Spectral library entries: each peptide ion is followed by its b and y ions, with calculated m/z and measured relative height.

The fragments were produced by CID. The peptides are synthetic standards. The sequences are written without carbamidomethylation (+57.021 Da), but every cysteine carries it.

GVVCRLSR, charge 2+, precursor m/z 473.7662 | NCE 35
BEGIN PEAKS
157.097 = 25 "b2"
175.119 = 56 "y1"
256.166 = 11 "b3"
262.151 = 29 "y2"
266.172 = 5 "y4²⁺"
346.187 = 13 "y5²⁺"
375.235 = 51 "y3"
386.710 = 3 "b7²⁺"
395.721 = 41 "y6²⁺"
416.196 = 10 "b4"
445.255 = 10 "y7²⁺"
531.336 = 6 "y4"
572.297 = 30 "b5"
685.381 = 27 "b6"
691.367 = 11 "y5"
772.413 = 100 "b7"
790.435 = 52 "y6"
END PEAKS

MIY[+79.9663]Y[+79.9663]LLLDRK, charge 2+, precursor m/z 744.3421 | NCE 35
BEGIN PEAKS
245.132 = 6 "b2"
303.214 = 39 "y2"
379.250 = 3 "y6²⁺"
418.241 = 73 "y3"
488.161 = 20 "b3"
500.765 = 7 "y7²⁺"
531.325 = 100 "y4"
622.280 = 60 "y8²⁺"
644.409 = 50 "y5"
671.289 = 42 "b9²⁺"
678.822 = 45 "y9²⁺"
731.191 = 74 "b4"
757.493 = 21 "y6"
844.275 = 47 "b5"
957.359 = 52 "b6"
1000.523 = 13 "y7"
1070.443 = 27 "b7"
1185.470 = 20 "b8"
1243.552 = 28 "y8"
1341.571 = 22 "b9"
1356.636 = 1 "y9"
END PEAKS

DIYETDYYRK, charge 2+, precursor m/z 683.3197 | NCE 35
BEGIN PEAKS
229.118 = 11 "b2"
303.214 = 5 "y2"
392.182 = 10 "b3"
423.211 = 5 "y6²⁺"
466.277 = 8 "y3"
487.733 = 6 "y7²⁺"
521.224 = 9 "b4"
569.264 = 100 "y8²⁺"
610.267 = 3 "b9²⁺"
622.272 = 7 "b5"
625.806 = 77 "y9²⁺"
629.341 = 52 "y4"
737.299 = 6 "b6"
744.367 = 23 "y5"
845.415 = 62 "y6"
900.362 = 4 "b7"
974.458 = 35 "y7"
1137.521 = 30 "y8"
1219.527 = 7 "b9"
END PEAKS

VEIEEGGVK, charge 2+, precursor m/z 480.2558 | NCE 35
BEGIN PEAKS
229.118 = 47 "b2"
246.181 = 1 "y2"
309.658 = 8 "y6²⁺"
342.202 = 7 "b3"
360.224 = 4 "y4"
366.200 = 4 "y7²⁺"
430.722 = 7 "y8²⁺"
471.245 = 45 "b4"
489.267 = 5 "y5"
600.288 = 4 "b5"
618.309 = 24 "y6"
714.330 = 2 "b7"
731.393 = 100 "y7"
813.399 = 2 "b8"
860.436 = 6 "y8"
END PEAKS

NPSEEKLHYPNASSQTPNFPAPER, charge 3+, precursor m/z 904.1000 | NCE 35
BEGIN PEAKS
401.214 = 10 "y3"
428.178 = 6 "b4"
464.238 = 12 "y8²⁺"
472.251 = 6 "y4"
514.762 = 6 "y9²⁺"
549.764 = 4 "b9²⁺"
557.220 = 8 "b5"
569.304 = 44 "y5"
578.791 = 4 "y10²⁺"
598.291 = 4 "b10²⁺"
655.312 = 4 "b11²⁺"
665.823 = 2 "y12²⁺"
685.315 = 6 "b6"
690.831 = 12 "b12²⁺"
701.341 = 8 "y13²⁺"
716.373 = 15 "y6"
734.347 = 10 "b13²⁺"
758.363 = 4 "y14²⁺"
777.863 = 10 "b14²⁺"
798.399 = 19 "b7"
806.889 = 37 "y15²⁺"
830.416 = 17 "y7"
841.892 = 19 "b15²⁺"
888.421 = 35 "y16²⁺"
892.416 = 71 "b16²⁺"
927.468 = 100 "y8"
935.458 = 15 "b8"
940.942 = 6 "b17²⁺"
956.950 = 10 "y17²⁺"
997.964 = 4 "b18²⁺"
1013.492 = 4 "y18²⁺"
1028.516 = 25 "y9"
1071.498 = 35 "b19²⁺"
1077.540 = 10 "y19²⁺"
1098.521 = 40 "b9"
1120.024 = 6 "b20²⁺"
1142.061 = 8 "y20²⁺"
1155.543 = 13 "b21²⁺"
1156.575 = 15 "y10"
1195.574 = 2 "b10"
1204.069 = 4 "b22²⁺"
1206.583 = 13 "y21²⁺"
1243.607 = 17 "y11"
1250.099 = 10 "y22²⁺"
1268.591 = 13 "b23²⁺"
1309.617 = 4 "b11"
1330.639 = 10 "y12"
1380.654 = 2 "b12"
1401.676 = 4 "y13"
1467.686 = 2 "b13"
1554.718 = 2 "b14"
1612.771 = 6 "y15"
END PEAKS

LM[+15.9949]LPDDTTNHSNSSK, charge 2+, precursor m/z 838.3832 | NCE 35
BEGIN PEAKS
261.127 = 18 "b2"
321.177 = 4 "y3"
374.211 = 28 "b3"
387.180 = 2 "y7²⁺"
437.704 = 3 "y8²⁺"
522.252 = 18 "y5"
545.742 = 8 "y10²⁺"
586.291 = 11 "b5"
603.255 = 4 "y11²⁺"
621.277 = 2 "b11²⁺"
651.781 = 18 "y12²⁺"
659.311 = 12 "y6"
678.298 = 6 "b12²⁺"
701.317 = 22 "b6"
708.323 = 75 "y13²⁺"
721.814 = 3 "b13²⁺"
765.330 = 2 "b14²⁺"
773.354 = 17 "y7"
802.365 = 18 "b7"
874.401 = 13 "y8"
975.449 = 37 "y9"
1017.456 = 2 "b9"
1090.476 = 17 "y10"
1154.515 = 13 "b10"
1205.503 = 4 "y11"
1241.547 = 4 "b11"
1302.556 = 100 "y12"
1355.590 = 4 "b12"
1415.640 = 23 "y13"
1442.622 = 6 "b13"
1529.654 = 3 "b14"
END PEAKS

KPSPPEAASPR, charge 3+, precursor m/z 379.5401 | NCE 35
BEGIN PEAKS
136.589 = 3 "y2²⁺"
157.097 = 6 "b3²⁺"
175.119 = 3 "y1"
180.106 = 4 "y3²⁺"
205.624 = 4 "b4²⁺"
215.624 = 20 "y4²⁺"
226.155 = 56 "b2"
251.143 = 56 "y5²⁺"
254.150 = 26 "b5²⁺"
272.172 = 28 "y2"
313.187 = 10 "b3"
315.664 = 3 "y6²⁺"
318.671 = 66 "b6²⁺"
354.190 = 83 "b7²⁺"
359.204 = 100 "y3"
364.190 = 12 "y7²⁺"
389.708 = 54 "b8²⁺"
410.240 = 27 "b4"
412.717 = 22 "y8²⁺"
430.241 = 84 "y4"
433.224 = 19 "b9²⁺"
456.233 = 33 "y9²⁺"
481.751 = 9 "b10²⁺"
501.278 = 63 "y5"
504.759 = 6 "y10²⁺"
507.293 = 3 "b5"
630.321 = 7 "y6"
636.335 = 53 "b6"
707.372 = 18 "b7"
727.373 = 1 "y7"
778.409 = 1 "b8"
END PEAKS

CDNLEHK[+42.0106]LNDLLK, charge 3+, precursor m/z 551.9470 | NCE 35
BEGIN PEAKS
187.144 = 3 "y3²⁺"
260.197 = 5 "y2"
276.065 = 13 "b2"
301.679 = 1 "y5²⁺"
373.281 = 24 "y3"
385.150 = 7 "b6²⁺"
390.108 = 11 "b3"
443.274 = 10 "y7²⁺"
470.203 = 18 "b7²⁺"
488.308 = 8 "y4"
503.192 = 8 "b4"
511.803 = 21 "y8²⁺"
526.745 = 16 "b8²⁺"
576.325 = 10 "y9²⁺"
583.767 = 4 "b9²⁺"
602.351 = 25 "y5"
632.234 = 33 "b5"
641.280 = 16 "b10²⁺"
689.888 = 100 "y11²⁺"
697.822 = 9 "b11²⁺"
715.435 = 26 "y6"
747.402 = 40 "y12²⁺"
754.364 = 9 "b12²⁺"
769.293 = 11 "b6"
885.540 = 13 "y7"
939.399 = 2 "b7"
1022.599 = 2 "y8"
END PEAKS

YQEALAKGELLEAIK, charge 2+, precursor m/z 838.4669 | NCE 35
BEGIN PEAKS
260.197 = 3 "y2"
292.129 = 14 "b2"
331.234 = 9 "y3"
421.172 = 10 "b3"
431.227 = 2 "b8²⁺"
460.277 = 8 "y4"
492.209 = 10 "b4"
500.806 = 1 "y9²⁺"
536.324 = 2 "y10²⁺"
552.290 = 1 "b10²⁺"
573.361 = 8 "y5"
592.866 = 2 "y11²⁺"
605.293 = 10 "b5"
608.832 = 2 "b11²⁺"
628.385 = 18 "y12²⁺"
673.354 = 7 "b12²⁺"
676.330 = 15 "b6"
686.445 = 14 "y6"
692.906 = 27 "y13²⁺"
708.872 = 8 "b13²⁺"
756.935 = 14 "y14²⁺"
765.414 = 4 "b14²⁺"
804.425 = 6 "b7"
815.487 = 10 "y7"
861.446 = 5 "b8"
872.509 = 100 "y8"
990.489 = 11 "b9"
1000.604 = 65 "y9"
1071.641 = 79 "y10"
1103.573 = 9 "b10"
1184.725 = 35 "y11"
1216.657 = 10 "b11"
1255.762 = 22 "y12"
1345.700 = 13 "b12"
1384.805 = 24 "y13"
1416.737 = 19 "b13"
1512.863 = 1 "y14"
1529.821 = 15 "b14"
END PEAKS

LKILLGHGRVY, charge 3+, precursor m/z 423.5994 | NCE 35
BEGIN PEAKS
242.186 = 6 "b2"
316.169 = 5 "y5²⁺"
344.680 = 3 "y6²⁺"
355.270 = 2 "b3"
388.263 = 1 "b7²⁺"
401.222 = 6 "y7²⁺"
457.764 = 12 "y8²⁺"
494.272 = 5 "y4"
514.306 = 100 "y9²⁺"
544.359 = 2 "b10²⁺"
578.353 = 11 "y10²⁺"
631.331 = 2 "y5"
688.353 = 4 "y6"
801.437 = 3 "y7"
END PEAKS